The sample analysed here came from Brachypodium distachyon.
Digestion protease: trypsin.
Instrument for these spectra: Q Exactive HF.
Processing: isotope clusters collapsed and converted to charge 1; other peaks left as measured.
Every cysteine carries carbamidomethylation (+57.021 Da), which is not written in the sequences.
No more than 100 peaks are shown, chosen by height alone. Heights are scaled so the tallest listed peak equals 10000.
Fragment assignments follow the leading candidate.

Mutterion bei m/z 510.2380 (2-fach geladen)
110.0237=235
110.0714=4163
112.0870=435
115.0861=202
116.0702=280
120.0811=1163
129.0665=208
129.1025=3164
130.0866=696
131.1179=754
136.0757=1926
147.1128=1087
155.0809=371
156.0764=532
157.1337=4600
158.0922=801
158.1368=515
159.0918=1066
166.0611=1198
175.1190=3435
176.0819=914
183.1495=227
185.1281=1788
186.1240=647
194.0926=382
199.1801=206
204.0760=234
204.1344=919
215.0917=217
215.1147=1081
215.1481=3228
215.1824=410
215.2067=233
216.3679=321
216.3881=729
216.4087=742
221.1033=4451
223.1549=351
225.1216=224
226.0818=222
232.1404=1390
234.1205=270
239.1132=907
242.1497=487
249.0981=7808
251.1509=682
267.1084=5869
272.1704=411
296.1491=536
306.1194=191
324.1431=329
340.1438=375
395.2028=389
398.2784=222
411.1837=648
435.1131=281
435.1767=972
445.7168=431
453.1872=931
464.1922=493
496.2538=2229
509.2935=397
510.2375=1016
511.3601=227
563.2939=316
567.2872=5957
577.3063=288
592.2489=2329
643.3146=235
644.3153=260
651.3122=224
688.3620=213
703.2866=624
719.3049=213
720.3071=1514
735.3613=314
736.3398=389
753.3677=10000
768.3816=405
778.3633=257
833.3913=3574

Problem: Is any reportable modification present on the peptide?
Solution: No, none to report.

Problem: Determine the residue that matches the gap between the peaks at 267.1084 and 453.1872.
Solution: A difference of 186.0788 is observed; it matches tryptophan (W), residue mass 186.0793.

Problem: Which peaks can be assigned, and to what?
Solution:
m/z 175.1190: y1
m/z 232.1404: y2
m/z 395.2028: y3
m/z 496.2538: y4
m/z 567.2872: y5
m/z 753.3677: y6
m/z 445.7168: y7 2+
m/z 267.1084: b2
m/z 453.1872: b3
m/z 158.0922: y1-NH3
m/z 215.1147: y2-NH3
m/z 735.3613: y6-H2O
m/z 736.3398: y6-NH3
m/z 249.0981: b2-H2O
m/z 435.1767: b3-H2O
m/z 239.1132: a2
m/z 510.2375: parent 2+
m/z 296.1491: HW-CO internal
m/z 324.1431: HW internal
m/z 110.0714: imm(H)
m/z 112.0870: imm(R-NH3)
m/z 136.0757: imm(Y)
m/z 159.0918: imm(W)

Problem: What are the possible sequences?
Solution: EHWATYGR
Estimated probability: 99%